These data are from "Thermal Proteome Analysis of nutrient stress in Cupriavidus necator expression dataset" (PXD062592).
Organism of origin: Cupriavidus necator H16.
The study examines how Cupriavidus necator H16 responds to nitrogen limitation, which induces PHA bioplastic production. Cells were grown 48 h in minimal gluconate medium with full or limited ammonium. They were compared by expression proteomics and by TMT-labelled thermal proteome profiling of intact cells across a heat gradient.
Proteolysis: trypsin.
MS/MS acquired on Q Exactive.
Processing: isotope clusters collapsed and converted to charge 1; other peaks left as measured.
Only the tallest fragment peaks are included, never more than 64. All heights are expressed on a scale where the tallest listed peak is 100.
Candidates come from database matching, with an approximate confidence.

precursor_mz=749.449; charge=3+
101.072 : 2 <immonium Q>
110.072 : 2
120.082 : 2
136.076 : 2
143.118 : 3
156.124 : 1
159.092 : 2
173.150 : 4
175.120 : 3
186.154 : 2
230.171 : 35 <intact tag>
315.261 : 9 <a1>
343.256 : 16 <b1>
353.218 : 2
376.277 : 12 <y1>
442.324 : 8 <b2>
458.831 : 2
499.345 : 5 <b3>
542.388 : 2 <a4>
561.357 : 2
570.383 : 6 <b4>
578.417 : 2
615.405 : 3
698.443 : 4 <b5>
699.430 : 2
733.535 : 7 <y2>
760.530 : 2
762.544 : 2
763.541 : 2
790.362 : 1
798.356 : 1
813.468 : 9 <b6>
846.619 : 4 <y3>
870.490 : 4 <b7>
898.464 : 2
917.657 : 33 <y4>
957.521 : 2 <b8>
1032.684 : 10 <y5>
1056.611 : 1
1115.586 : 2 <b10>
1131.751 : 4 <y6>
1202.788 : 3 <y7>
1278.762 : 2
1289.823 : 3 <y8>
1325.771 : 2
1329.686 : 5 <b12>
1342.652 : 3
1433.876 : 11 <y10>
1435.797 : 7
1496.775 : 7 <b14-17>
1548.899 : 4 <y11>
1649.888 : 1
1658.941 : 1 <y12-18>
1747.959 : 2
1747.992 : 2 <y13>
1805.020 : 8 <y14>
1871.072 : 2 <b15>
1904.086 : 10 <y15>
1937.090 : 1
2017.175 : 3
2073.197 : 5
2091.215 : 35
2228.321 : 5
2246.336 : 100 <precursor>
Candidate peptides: {"[TMT6plex]-IVGAQDGSSAVDAIK[TMT6plex]K[TMT6plex]": "secure"}
Modifications: a TMT 6/10/11-plex tag on the N-terminus, a TMT 6/10/11-plex tag on K15 and a TMT 6/10/11-plex tag on K16; Elemental formula: C90[13C]12H175N22[15N]3O30; Bond coverage: 15 of 15; Observed mass: 2245.325 Da; Residues whose order the peaks leave open: none